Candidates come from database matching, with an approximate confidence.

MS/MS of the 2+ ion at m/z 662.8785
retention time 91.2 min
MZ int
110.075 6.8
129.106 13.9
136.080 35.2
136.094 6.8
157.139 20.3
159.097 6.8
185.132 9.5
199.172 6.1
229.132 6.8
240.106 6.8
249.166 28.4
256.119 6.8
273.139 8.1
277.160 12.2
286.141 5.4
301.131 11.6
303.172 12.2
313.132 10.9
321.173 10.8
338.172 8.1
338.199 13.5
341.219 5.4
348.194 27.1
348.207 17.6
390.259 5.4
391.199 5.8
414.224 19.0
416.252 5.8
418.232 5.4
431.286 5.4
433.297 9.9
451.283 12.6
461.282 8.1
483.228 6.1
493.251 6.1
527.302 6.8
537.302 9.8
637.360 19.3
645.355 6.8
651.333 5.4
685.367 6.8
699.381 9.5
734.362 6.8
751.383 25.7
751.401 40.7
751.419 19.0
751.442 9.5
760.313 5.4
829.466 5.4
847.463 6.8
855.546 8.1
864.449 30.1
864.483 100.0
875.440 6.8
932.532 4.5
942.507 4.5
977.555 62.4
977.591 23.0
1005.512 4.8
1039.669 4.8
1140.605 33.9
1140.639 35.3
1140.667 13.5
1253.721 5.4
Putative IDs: {"ALYILNWIYR": "secure"}
Theoretical neutral mass: 1323.7339 Da | Intensity explained: 35% | Bond coverage: 6 of 9 | Species: Chlamydomonas reinhardtii | Neutral mass: 1323.742 Da | Order taken from the database: W7-R10
Fragment matches:
- b2, 185.132
- int. ILN, 341.219
- b3, 348.194
- b4, 461.282
- int. ILNW, 527.302
- y4, 637.360
- y5-NH3, 734.362
- y5, 751.383
- y6-NH3, 847.463
- y6, 864.483
- y7, 977.555
- y8, 1140.605
- y9, 1253.721

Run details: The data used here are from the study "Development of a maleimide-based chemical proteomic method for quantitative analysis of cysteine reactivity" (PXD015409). Sample: Chlamydomonas reinhardtii. Cells lysed and labelled with N-propargylmaleimide, click-conjugated to DADPS biotin-azide, streptavidin enriched, on-resin trypsin digestion, acid-cleaved elution, SPE desalted; nanoACQUITY UPLC with TripleTOF 5600 analysis. Conditions of this sample: strain: CC-2895 6145c mt-; genotype: wild type; material: cells; medium: Tris-acetate-phosphate (TAP); time: mid-log phase; treatment: N-propargylmaleimide labelling. The protease used was trypsin. Spectra from TripleTOF 5600.